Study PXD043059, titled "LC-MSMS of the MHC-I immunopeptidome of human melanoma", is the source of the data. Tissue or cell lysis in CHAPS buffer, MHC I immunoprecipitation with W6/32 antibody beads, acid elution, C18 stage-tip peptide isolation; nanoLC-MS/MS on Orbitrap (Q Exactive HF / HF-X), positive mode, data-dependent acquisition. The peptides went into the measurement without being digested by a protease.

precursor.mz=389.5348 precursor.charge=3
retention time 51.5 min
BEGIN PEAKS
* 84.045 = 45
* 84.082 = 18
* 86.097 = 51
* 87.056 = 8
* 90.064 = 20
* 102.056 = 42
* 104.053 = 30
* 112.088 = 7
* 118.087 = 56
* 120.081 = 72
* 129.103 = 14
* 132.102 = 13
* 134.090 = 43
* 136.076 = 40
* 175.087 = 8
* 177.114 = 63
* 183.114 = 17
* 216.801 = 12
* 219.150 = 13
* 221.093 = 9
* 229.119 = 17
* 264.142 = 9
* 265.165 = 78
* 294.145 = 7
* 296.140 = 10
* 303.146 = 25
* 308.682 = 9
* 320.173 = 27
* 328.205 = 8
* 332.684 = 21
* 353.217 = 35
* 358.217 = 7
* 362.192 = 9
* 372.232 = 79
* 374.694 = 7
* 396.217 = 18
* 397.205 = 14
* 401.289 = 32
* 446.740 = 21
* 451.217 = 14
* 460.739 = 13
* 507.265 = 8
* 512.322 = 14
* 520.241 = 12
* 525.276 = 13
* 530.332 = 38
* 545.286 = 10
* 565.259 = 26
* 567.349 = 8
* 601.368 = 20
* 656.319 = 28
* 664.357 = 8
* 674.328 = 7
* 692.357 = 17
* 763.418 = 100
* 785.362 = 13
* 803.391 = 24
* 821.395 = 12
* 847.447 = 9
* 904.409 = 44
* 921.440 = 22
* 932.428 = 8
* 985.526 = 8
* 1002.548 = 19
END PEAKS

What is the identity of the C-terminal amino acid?
Valine [V].

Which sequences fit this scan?
1) REKMFVEEV, 0.99

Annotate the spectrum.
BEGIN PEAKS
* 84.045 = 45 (immonium E-H2O)
* 84.082 = 18 (immonium K-NH3)
* 86.097 = 51 (n/a)
* 87.056 = 8 (n/a)
* 90.064 = 20 (n/a)
* 102.056 = 42 (immonium E)
* 104.053 = 30 (immonium M)
* 112.088 = 7 (immonium R-NH3)
* 118.087 = 56 (y1+)
* 120.081 = 72 (immonium F)
* 129.103 = 14 (n/a)
* 132.102 = 13 (n/a)
* 134.090 = 43 (n/a)
* 136.076 = 40 (n/a)
* 175.087 = 8 (n/a)
* 177.114 = 63 (n/a)
* 183.114 = 17 (n/a)
* 216.801 = 12 (n/a)
* 219.150 = 13 (n/a)
* 221.093 = 9 (n/a)
* 229.119 = 17 (y2-H2O+)
* 264.142 = 9 (b4-H2O++)
* 265.165 = 78 (n/a)
* 294.145 = 7 (n/a)
* 296.140 = 10 (n/a)
* 303.146 = 25 (n/a)
* 308.682 = 9 (n/a)
* 320.173 = 27 (n/a)
* 328.205 = 8 (n/a)
* 332.684 = 21 (n/a)
* 353.217 = 35 (n/a)
* 358.217 = 7 (n/a)
* 362.192 = 9 (n/a)
* 372.232 = 79 (n/a)
* 374.694 = 7 (n/a)
* 396.217 = 18 (b6++)
* 397.205 = 14 (n/a)
* 401.289 = 32 (n/a)
* 446.740 = 21 (n/a)
* 451.217 = 14 (n/a)
* 460.739 = 13 (b7++)
* 507.265 = 8 (n/a)
* 512.322 = 14 (n/a)
* 520.241 = 12 (n/a)
* 525.276 = 13 (n/a)
* 530.332 = 38 (n/a)
* 545.286 = 10 (b4+)
* 565.259 = 26 (n/a)
* 567.349 = 8 (n/a)
* 601.368 = 20 (n/a)
* 656.319 = 28 (n/a)
* 664.357 = 8 (a5+)
* 674.328 = 7 (n/a)
* 692.357 = 17 (b5+)
* 763.418 = 100 (n/a)
* 785.362 = 13 (n/a)
* 803.391 = 24 (n/a)
* 821.395 = 12 (n/a)
* 847.447 = 9 (n/a)
* 904.409 = 44 (n/a)
* 921.440 = 22 (n/a)
* 932.428 = 8 (n/a)
* 985.526 = 8 (n/a)
* 1002.548 = 19 (n/a)
END PEAKS

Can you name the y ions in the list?
y1.

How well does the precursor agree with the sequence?
m/z (calc) = 389.5340; error = +2.1 ppm.